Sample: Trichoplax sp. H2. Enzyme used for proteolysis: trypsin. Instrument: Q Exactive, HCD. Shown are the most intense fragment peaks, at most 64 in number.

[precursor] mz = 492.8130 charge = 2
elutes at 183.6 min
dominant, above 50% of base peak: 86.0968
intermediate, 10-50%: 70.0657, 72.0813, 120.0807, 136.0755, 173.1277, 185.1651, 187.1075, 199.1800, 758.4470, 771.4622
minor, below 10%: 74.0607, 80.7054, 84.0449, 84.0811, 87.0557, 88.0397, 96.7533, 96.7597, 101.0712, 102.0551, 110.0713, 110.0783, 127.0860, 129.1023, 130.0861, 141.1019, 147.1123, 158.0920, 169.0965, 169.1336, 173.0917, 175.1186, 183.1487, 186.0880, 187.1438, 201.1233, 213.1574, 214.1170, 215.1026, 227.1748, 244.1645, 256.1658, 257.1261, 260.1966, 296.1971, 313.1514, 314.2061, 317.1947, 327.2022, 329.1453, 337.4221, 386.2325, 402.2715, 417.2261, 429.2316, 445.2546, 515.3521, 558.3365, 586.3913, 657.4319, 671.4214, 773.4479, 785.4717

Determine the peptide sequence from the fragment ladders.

At charge 2+, a precursor m/z of 492.8130 gives a neutral mass of 983.611 Da.

y ions: C-terminus first, starting mass water plus a proton (19.018):
y1 175.1186: +156.1008 = R
y3 317.1947: +142.0761 = perhaps A + A
y4 445.2546: +128.0599 = Q
y5 558.3365: +113.0819 = L/I
y6 671.4214: +113.0849 = L/I
y7 758.4470: +87.0256 = S
Delta (MH+ - last y): 226.17 = perhaps L/I + L/I

b fragments, read from the N-terminus, starting with one proton (1.007):
b2 227.1748: +226.1675 = perhaps L/I + L/I
b3 314.2061: +87.0313 = S

Reading, N- to C-terminus: [226.1675]SLLQ[142.0761]R (unresolved stretches are given as masses). Leu and Ile weigh the same, so both are written L.

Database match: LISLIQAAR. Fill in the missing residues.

The gap of 226.1675 is LI, calculated 226.168.
The gap of 142.0761 is AA, calculated 142.074.
Peptide mass: 983.613 Da (calculated).

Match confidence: high
Marked peaks: 86.0968 -> imm(L/I), 199.1800 -> a2, 758.4470 -> y7, 227.1748 -> b2, 558.3365 -> y5, 84.0449 -> imm(Q-NH3), 175.1186 -> y1, 445.2546 -> y4, 158.0920 -> y1-NH3, 314.2061 -> b3, 101.0712 -> imm(Q), 296.1971 -> b3-H2O, 671.4214 -> y6, 317.1947 -> y3
Probably co-isolated: DVNAAIAALK (2+), giving 147.1123 -> y1, 215.1026 -> b2, 260.1966 -> y2, 329.1453 -> b3, 402.2715 -> y4, 515.3521 -> y5, 586.3913 -> y6, 657.4319 -> y7